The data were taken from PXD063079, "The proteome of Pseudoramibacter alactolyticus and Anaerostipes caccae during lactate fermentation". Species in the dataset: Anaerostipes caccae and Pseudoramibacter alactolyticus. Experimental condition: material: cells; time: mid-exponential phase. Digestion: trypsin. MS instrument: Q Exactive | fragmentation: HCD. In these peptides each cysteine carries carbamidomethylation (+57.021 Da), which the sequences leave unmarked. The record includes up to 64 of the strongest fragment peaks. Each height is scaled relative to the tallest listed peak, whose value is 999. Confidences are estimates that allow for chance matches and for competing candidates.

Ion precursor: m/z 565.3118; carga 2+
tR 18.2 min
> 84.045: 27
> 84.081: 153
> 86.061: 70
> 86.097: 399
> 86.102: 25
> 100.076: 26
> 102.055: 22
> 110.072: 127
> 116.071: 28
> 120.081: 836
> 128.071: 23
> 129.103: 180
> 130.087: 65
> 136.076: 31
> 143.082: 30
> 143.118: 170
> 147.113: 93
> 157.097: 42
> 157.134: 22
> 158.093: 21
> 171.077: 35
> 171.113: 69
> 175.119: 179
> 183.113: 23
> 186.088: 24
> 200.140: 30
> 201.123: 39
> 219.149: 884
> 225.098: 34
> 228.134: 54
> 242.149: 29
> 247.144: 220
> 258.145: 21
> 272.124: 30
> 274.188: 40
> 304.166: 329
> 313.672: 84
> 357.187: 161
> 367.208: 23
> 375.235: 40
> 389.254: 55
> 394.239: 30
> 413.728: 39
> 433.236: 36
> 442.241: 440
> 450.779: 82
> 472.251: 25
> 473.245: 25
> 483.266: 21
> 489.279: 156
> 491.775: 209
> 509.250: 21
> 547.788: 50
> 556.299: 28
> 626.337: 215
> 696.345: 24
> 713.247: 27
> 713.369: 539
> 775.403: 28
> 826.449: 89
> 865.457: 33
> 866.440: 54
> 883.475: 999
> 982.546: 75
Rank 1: FVGLSHNTVR
Estimated probability: 99%
Not ruled out: none
Mods: none
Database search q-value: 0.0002
Taxon: Anaerostipes caccae
Order not fixed by the main ion series: none
Peak annotations: 86.10 [L/I immonium], 110.07 [H immonium], 120.08 [F immonium], 129.10 [int VG-CO], 143.12 [int GL-CO], 157.10 [int VG], 158.09 [y1-NH3], 171.11 [int GL], 175.12 [y1], 183.11 [int LS-H2O], 201.12 [int LS], 219.15 [a2], 225.10 [int SH], 247.14 [b2], 258.15 [int GLS], 274.19 [y2], 304.17 [b3], 313.67 [y5^2], 357.19 [y6^2], 375.24 [y3], 413.73 [y7^2], 433.24 [y8-H2O^2], 442.24 [y8^2], 472.25 [y4-NH3], 483.27 [y9-NH3^2], 489.28 [y4], 491.78 [y9^2], 556.30 [prec-H2O^2], 626.34 [y5], 696.35 [y6-NH3], 713.37 [y6], 826.45 [y7], 865.46 [y8-H2O], 866.44 [y8-NH3], 883.48 [y8], 982.55 [y9]